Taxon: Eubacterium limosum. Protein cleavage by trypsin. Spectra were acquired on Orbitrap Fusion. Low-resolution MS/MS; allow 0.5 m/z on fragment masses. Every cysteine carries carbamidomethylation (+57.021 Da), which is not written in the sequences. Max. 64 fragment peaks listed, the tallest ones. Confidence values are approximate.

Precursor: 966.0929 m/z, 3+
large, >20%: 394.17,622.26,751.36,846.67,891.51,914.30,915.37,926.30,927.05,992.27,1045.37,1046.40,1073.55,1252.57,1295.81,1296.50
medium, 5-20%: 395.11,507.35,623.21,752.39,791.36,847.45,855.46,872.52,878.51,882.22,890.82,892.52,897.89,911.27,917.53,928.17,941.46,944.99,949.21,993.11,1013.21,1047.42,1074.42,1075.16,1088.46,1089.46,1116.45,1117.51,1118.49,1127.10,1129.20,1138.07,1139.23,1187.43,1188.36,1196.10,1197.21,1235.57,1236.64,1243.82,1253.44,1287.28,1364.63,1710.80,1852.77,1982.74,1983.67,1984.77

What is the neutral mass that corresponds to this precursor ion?
2895.257 Da [(m/z − 1.00728) × 3].

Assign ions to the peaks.
394.17 = y3+, 395.11 = y3+ iso1, 507.35 = y4+, 622.26 = y5+, 623.21 = y5+ iso1, 751.36 = y6+, 752.39 = y6+ iso1, 791.36 = b15++, 846.67 = b16-H2O++, 855.46 = b16++, 872.52 = b9+, 890.82 = b17++, 914.30 = y7+, 915.37 = y7+ iso1, 917.53 = b18-H2O++, 926.30 = b18++, 941.46 = b10-H2O+, 992.27 = b19++, 1013.21 = y17++, 1045.37 = y8+, 1046.40 = y8+ iso1, 1073.55 = b20++, 1088.46 = b11+, 1089.46 = b11+ iso1, 1116.45 = y9+, 1127.10 = y19++, 1129.20 = b21-H2O++, 1138.07 = b21++, 1187.43 = y10+, 1197.21 = y21-H2O++, 1235.57 = b12+, 1295.81 = b24++, 1364.63 = b13+, 1982.74 = b19+, 1983.67 = b19+ iso1

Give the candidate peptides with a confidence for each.
LAGMLSADLSEFEDTEAAMYEDISCK (confident)

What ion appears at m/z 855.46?
The ion b16++ accounts for m/z 855.46: the first 16 residues (LAGMLSADLSEFEDTE), charge 2+.